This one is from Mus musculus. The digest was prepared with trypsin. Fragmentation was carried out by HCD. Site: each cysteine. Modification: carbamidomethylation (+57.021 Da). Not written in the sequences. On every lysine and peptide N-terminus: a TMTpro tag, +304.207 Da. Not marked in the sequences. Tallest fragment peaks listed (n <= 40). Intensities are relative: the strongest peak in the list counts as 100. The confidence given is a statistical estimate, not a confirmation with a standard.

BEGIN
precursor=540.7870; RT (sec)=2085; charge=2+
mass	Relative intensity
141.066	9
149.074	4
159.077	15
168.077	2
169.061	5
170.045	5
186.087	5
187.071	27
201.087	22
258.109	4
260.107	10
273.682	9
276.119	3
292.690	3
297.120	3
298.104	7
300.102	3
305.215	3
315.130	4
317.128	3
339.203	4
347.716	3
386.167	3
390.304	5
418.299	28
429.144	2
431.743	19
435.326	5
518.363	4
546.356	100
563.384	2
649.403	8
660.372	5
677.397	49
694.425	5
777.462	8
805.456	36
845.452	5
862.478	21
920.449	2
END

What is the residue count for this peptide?
The peptide has 7 residues.

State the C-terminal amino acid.
A, alanine.

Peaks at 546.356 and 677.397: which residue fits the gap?
The spacing of 131.041 matches methionine (M), whose residue mass is 131.040.

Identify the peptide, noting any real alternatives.
LQMQGEA
Reliability: 0.98

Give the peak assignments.
ion	m/z
GE-CO internal	159.077
GE-H2O internal	169.061
QG internal	186.087
GE internal	187.071
y2-H2O+	201.087
y3-H2O+	258.109
QM internal	260.107
y3+	276.119
QGE-H2O internal	297.120
intact tag	305.215
QGE internal	315.130
MQG internal	317.128
y4-H2O+	386.167
a1+	390.304
b1+	418.299
a2+	518.363
b2+	546.356
a3+	649.403
b3-NH3+	660.372
b3+	677.397
a4+	777.462
b4+	805.456
b5-NH3+	845.452
b5+	862.478

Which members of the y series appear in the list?
y3.

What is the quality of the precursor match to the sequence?
Calculation gives m/z 540.7876, hence an error of -1.1 ppm.

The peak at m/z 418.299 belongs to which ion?
m/z 418.299 corresponds to b1+, i.e. the first residue (L), charge 1+.

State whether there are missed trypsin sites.
No.